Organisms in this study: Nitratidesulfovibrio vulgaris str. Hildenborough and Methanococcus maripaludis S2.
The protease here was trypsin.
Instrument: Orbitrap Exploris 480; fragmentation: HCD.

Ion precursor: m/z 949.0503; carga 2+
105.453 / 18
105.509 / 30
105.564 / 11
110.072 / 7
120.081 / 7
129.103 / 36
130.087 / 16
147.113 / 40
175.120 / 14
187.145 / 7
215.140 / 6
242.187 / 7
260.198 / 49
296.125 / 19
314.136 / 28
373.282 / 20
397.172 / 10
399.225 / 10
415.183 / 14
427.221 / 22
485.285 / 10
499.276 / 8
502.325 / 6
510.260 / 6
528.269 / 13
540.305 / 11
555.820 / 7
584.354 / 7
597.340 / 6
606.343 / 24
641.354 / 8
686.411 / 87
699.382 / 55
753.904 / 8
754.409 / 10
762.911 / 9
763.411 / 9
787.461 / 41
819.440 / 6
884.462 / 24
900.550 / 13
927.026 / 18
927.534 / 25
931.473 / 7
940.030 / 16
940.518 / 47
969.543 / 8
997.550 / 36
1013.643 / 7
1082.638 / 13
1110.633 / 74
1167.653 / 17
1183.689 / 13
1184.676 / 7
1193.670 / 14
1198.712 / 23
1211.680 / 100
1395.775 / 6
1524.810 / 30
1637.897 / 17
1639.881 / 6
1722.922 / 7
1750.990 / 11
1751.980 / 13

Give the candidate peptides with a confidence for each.
TINRVDGQIITPSEILK
Chance of being right: 99%

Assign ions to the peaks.
147.11 y1 +K; 260.20 y2 +L; 373.28 y3 +I; 502.33 y4 +E; 686.41 y6 +PS; 787.46 y7 +T; 900.55 y8 +I; 1198.71 y11 +GQI; 215.14 b2 +TI; 485.29 b4 +NR; 584.35 b5 +V; 699.38 b6 +D; 884.46 b8 +GQ; 997.55 b9 +I; 499.28 b9 2+; 1110.63 b10 +I; 555.82 b10 2+; 1211.68 b11 +T; 606.34 b11 2+; 1395.78 b13 +PS; 1524.81 b14 +E; 762.91 b14 2+; 1637.90 b15 +I; 1750.99 b16 +L; 129.10 y1-H2O; 130.09 y1-NH3; 242.19 y2-H2O; 1193.67 b11-H2O; 597.34 b11-H2O 2+; 753.90 b14-H2O 2+; 187.15 a2; 1082.64 a10; 1183.69 a11; 296.13 PSE-H2O internal; 314.14 PSE internal; 399.23 ITPS internal; 415.18 TPSE internal; 427.22 PSEI internal; 540.31 PSEIL internal; 754.41 b14-H2O 2+ iso1; 763.41 b14 2+ iso1; 1751.98 b16 iso1